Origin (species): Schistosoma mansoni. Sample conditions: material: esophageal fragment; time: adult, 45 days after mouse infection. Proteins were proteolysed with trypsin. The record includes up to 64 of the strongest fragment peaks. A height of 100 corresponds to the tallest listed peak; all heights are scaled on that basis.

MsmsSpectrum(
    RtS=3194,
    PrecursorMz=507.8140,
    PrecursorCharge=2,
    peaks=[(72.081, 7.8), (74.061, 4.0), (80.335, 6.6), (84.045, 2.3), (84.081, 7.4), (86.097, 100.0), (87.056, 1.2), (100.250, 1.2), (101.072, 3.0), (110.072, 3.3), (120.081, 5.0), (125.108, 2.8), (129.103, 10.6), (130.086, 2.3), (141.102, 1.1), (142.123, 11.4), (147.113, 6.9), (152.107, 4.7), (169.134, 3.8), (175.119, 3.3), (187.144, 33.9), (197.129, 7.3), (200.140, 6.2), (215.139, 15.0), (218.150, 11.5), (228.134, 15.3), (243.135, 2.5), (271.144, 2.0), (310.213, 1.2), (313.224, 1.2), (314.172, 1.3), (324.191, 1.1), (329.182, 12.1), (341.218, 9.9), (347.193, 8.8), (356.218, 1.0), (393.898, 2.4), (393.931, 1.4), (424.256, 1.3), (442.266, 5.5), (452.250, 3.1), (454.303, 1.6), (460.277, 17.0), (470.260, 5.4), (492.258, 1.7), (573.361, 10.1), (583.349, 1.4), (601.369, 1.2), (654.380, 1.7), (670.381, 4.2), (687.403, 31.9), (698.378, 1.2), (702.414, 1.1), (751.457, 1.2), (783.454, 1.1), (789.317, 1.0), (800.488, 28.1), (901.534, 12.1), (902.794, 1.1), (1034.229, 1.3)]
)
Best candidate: LTINILEAK
ID confidence: almost certain
Modified residues: none; Elemental formula: C46H83N11O14; Bonds covered: 8 of 8; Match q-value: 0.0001; Observed mass: 1013.613 Da
Interpreted peaks: [(86.097, "L/I immonium"), (187.144, "a2"), (687.403, "y6"), (800.488, "y7"), (460.277, "y4"), (228.134, "internal IN"), (215.139, "b2"), (329.182, "y3-H2O"), (901.534, "y8"), (218.150, "y2"), (129.103, "y1-H2O"), (573.361, "y5"), (341.218, "internal INI"), (347.193, "y3"), (84.081, "K-NH3 immonium"), (197.129, "b2-H2O"), (147.113, "y1"), (200.140, "y2-H2O"), (442.266, "b4"), (470.260, "internal NILE"), (670.381, "y6-NH3"), (74.061, "T immonium"), (243.135, "internal LE"), (84.045, "E-H2O immonium"), (130.086, "y1-NH3"), (454.303, "internal INIL"), (314.172, "internal LEA"), (424.256, "b4-H2O"), (310.213, "b3-H2O"), (87.056, "N immonium"), (356.218, "internal ILE")]